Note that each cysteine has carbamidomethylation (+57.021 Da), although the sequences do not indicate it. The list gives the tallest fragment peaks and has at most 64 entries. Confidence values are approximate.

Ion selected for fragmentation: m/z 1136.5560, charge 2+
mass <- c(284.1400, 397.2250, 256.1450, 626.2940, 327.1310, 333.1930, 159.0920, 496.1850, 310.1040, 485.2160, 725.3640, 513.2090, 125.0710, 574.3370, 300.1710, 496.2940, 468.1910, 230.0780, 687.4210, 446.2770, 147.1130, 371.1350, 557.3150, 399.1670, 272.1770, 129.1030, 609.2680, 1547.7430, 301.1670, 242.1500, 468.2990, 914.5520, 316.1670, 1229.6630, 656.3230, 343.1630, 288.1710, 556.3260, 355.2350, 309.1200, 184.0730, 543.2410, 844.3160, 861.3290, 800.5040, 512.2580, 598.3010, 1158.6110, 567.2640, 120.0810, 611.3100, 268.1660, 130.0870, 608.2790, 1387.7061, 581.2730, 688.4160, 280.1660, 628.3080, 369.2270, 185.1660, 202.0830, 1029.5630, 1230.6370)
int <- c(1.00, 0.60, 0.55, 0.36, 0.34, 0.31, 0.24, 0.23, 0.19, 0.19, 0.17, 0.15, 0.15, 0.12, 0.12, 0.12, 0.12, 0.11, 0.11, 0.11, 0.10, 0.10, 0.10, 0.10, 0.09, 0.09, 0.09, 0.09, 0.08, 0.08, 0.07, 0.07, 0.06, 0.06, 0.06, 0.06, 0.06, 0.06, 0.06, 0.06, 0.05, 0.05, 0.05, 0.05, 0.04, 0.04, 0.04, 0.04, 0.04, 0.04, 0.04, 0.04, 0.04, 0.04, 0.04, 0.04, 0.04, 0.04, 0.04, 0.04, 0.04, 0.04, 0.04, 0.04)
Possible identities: {"NDPWLVCSAAEDNLLQIWK": 0.99}
Mods: only the fixed ones; Elemental formula: C102H154N26O31S; Monoisotopic mass: 2271.0994 Da; Mass error: -0.9 ppm; Matched intensity: 83%; Bonds covered: 15 of 18; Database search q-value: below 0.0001; From protein: Histone acetyltransferase type B subunit 2 (hat-2, Q7S7N3); Residues: 400-418
Peak annotations: 147.1130: y1 | 333.1930: y2 | 446.2770: y3 | 574.3370: y4 | 687.4210: y5 | 800.5040: y6 | 914.5520: y7 | 1029.5630: y8 | 1158.6110: y9 | 1229.6630: y10 | 1547.7430: y13 | 230.0780: b2 | 327.1310: b3 | 513.2090: b4 | 626.2940: b5 | 725.3640: b6 | 129.1030: y1-H2O | 130.0870: y1-NH3 | 316.1670: y2-NH3 | 556.3260: y4-H2O | 557.3150: y4-NH3 | 309.1200: b3-H2O | 310.1040: b3-NH3 | 496.1850: b4-NH3 | 608.2790: b5-H2O | 609.2680: b5-NH3 | 202.0830: a2 | 485.2160: a4 | 598.3010: a5 | 242.1500: int(LQ) | 256.1450: int(PW-CO) | 272.1770: int(WL-CO) | 284.1400: int(PW) | 300.1710: int(WL) | 343.1630: int(DNL) | 355.2350: int(LLQ) | 397.2250: int(PWL) | 399.1670: int(DPW) | 496.2940: int(PWLV) | 656.3230: int(PWLVC) | 159.0920: imm. W

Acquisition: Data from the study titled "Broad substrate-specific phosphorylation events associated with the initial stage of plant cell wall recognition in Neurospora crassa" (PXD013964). Sample origin: Neurospora crassa. Sample details: strain: FGSC 2489; genotype: wild type; medium: Vogel's salts, pre-grown on 2% sucrose; treatment: cellobiose; dose: 0.5%; time: 2 minute. Digested with trypsin. The instrument used was Q Exactive.